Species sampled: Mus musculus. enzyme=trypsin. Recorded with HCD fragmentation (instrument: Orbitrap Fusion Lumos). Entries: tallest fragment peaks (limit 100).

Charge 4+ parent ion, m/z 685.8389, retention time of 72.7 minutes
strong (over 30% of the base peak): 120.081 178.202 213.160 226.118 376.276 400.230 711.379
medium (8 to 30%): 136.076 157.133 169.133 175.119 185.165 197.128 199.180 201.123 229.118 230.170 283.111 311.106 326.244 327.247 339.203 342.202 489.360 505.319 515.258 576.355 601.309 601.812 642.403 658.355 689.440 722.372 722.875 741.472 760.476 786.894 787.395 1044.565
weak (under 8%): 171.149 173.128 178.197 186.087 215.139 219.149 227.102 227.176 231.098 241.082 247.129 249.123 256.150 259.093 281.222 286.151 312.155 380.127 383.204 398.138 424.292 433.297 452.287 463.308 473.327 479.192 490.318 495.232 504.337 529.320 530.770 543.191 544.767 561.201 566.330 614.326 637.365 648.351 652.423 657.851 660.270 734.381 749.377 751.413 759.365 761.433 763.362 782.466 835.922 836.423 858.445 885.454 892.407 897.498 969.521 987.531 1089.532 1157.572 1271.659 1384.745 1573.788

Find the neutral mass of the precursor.
2739.326 Da, found by subtracting 1.00728 from the m/z and multiplying the difference by 4.

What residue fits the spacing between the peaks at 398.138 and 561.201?
Gap of 163.063 observed, consistent with residue mass 163.063 for tyrosine (Y).

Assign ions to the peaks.
175.119 [y1], 400.230 [y3], 515.258 [y4], 614.326 [y5], 711.379 [y6], 858.445 [y7], 1157.572 [y10], 311.106 [b2], 398.138 [b3], 561.201 [b4], 660.270 [b5], 286.151 [y2-NH3], 383.204 [y3-NH3], 380.127 [b3-H2O], 543.191 [b4-H2O], 283.111 [a2], 312.155 [int(PVD)], 339.203 [int(LPQ)], 452.287 [int(LPQL)], 566.330 [int(PQLIN)], 637.365 [int(PQLINA)], 120.081 [Imm-F], 136.076 [Imm-Y]

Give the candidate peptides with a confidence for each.
M(+15.99)YSYVTEELPQLINANFPVDPQR (prob. 99%)

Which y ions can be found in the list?
y1, y3, y4, y5, y6, y7 and y10.

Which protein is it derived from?
S-formylglutathione hydrolase (Esd, Q9R0P3), residues 120 to 142.

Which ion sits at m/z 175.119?
The identity of the m/z 175.119 peak is y1: the last residue (R), charge 1+.